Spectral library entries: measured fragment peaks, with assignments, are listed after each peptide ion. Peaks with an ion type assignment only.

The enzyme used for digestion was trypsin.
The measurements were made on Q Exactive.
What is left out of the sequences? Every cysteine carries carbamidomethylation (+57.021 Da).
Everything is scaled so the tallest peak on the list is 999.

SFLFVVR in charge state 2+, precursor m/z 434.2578
780.475 | 14 y6
633.405 | 659 y5
616.379 | 14 y5-17
520.322 | 521 y4
503.296 | 23 y4-17
373.254 | 184 y3
360.227 | 32 LFV internal
356.227 | 25 y3-17
348.190 | 33 b3
274.186 | 51 y2
261.158 | 71 FL internal
257.159 | 73 y2-17
247.143 | 25 FV internal
235.107 | 301 b2
233.164 | 96 FL-28 internal
219.148 | 17 FV-28 internal
207.112 | 999 a2
199.143 | 16 VV internal
175.118 | 128 y1
171.148 | 23 VV-28 internal
158.092 | 16 y1-17
120.080 | 201 Imm-F
Match probability: 99%

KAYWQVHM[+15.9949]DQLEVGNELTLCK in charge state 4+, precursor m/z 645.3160
1060.508 | 84 b8
1033.529 | 134 y9
973.448 | 171 b16^2+i
972.948 | 92 b16^2
934.463 | 470 y8
917.431 | 161 y8-17
908.923 | 149 b15^2+i
908.414 | 109 b15^2
899.429 | 85 b15-18^2
877.446 | 224 y7
851.395 | 152 b14^2
822.898 | 225 b13^2
776.401 | 127 b6
773.858 | 771 b12^2+i
773.359 | 712 b12^2
764.841 | 153 b12-17^2
763.398 | 238 y6
745.388 | 115 y6-18
708.836 | 642 b11^2
700.329 | 129 b11-17^2
677.339 | 208 b5
652.296 | 928 b10^2
634.357 | 583 y5
588.769 | 158 b9^2+i
588.266 | 158 b9^2
521.273 | 999 y4
420.228 | 422 y3
307.143 | 915 y2
244.092 | 107 DQ internal
237.133 | 156 VH internal
215.139 | 109 LT internal
209.139 | 129 VH-28 internal
200.139 | 89 b2
197.128 | 93 LT-18 internal
183.112 | 114 b2-17
172.071 | 143 GN internal
147.112 | 216 y1
136.075 | 191 Imm-Y
133.043 | 136 Imm-C(cam)
130.086 | 120 y1-17
129.102 | 612 y1-18
110.071 | 151 Imm-H
102.055 | 554 Imm-E
101.071 | 119 Imm-Q
Match probability: 98%

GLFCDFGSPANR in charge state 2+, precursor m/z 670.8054
1023.426 | 446 y9
863.396 | 526 y8
748.369 | 504 y7
601.304 | 588 y6
544.284 | 172 y5
457.249 | 335 y4
440.225 | 68 y4-17
423.130 | 208 FCD internal
318.180 | 137 b3
175.118 | 137 y1
171.112 | 206 b2
143.117 | 250 a2
133.042 | 95 Imm-C(cam)
120.081 | 999 Imm-F
Match probability: 99%

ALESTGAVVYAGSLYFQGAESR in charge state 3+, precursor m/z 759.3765
1448.656 | 69 y13
1285.609 | 107 y12
1214.572 | 203 y11
1188.589 | 64 b13-18
1157.548 | 54 y10
1070.514 | 139 y9
957.441 | 522 y8
828.444 | 94 b9
794.378 | 542 y7
729.374 | 83 b8
647.307 | 273 y6
630.298 | 116 b7
519.251 | 395 y5
391.193 | 90 y3
314.170 | 62 b3
311.138 | 89 YF internal
283.142 | 155 YF-28 internal
276.133 | 56 FQ internal
262.150 | 207 y2
235.106 | 52 YA internal
228.134 | 61 GAV internal
201.123 | 46 SL internal
185.128 | 364 b2
183.112 | 43 SL-18 internal
175.119 | 118 y1
173.128 | 53 SL-28 internal
157.133 | 384 a2
136.075 | 999 Imm-Y
120.081 | 474 Imm-F
102.055 | 56 Imm-E
101.071 | 76 Imm-Q
Match probability: 99%